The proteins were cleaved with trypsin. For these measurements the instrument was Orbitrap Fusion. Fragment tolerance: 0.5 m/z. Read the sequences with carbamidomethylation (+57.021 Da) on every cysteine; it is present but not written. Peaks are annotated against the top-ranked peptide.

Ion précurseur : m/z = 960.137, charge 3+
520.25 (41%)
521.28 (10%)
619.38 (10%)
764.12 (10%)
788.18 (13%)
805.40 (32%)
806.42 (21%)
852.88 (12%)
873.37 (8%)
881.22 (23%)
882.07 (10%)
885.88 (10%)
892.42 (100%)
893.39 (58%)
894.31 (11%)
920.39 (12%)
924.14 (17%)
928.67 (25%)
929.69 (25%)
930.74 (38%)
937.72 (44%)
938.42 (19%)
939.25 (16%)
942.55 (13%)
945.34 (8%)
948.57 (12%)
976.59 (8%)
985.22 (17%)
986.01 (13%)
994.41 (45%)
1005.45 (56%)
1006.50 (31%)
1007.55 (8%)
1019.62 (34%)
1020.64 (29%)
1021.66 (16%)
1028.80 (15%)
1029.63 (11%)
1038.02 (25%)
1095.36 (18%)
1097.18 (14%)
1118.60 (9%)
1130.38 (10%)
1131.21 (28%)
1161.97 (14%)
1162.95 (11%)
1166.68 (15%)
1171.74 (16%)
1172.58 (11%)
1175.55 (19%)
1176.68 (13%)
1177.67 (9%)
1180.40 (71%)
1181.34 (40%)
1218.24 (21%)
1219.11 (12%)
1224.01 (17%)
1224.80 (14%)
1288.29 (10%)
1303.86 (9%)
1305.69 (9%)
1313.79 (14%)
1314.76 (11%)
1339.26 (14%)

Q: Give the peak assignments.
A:
* 520.25 = y4
* 619.38 = y5
* 805.40 = y7
* 892.42 = y8
* 1005.45 = y9
* 1118.60 = y10
* 1175.55 = y11
* 930.74 = y16²⁺
* 1097.18 = y19²⁺
* 1218.24 = y21²⁺
* 1019.62 = b10
* 1166.68 = b11
* 1313.79 = b12
* 788.18 = b14²⁺
* 852.88 = b15²⁺
* 881.22 = b16²⁺
* 937.72 = b17²⁺
* 994.41 = b18²⁺
* 1095.36 = b20²⁺
* 1180.40 = b22²⁺
* 1288.29 = b24²⁺
* 1028.80 = y18²⁺ or b19-H2O²⁺
* 521.28 = y4 13C
* 806.42 = y7 13C
* 893.39 = y8 13C
* 1006.50 = y9 13C
* 1176.68 = y11 13C
* 1314.76 = b12 13C

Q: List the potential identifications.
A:
* TTAAVIEHPVFFNM[Oxidation]EGLLSDAVSEER	99%

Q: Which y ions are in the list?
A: y4, y5, y7, y8, y9, y10, y11, y16, y19 and y21.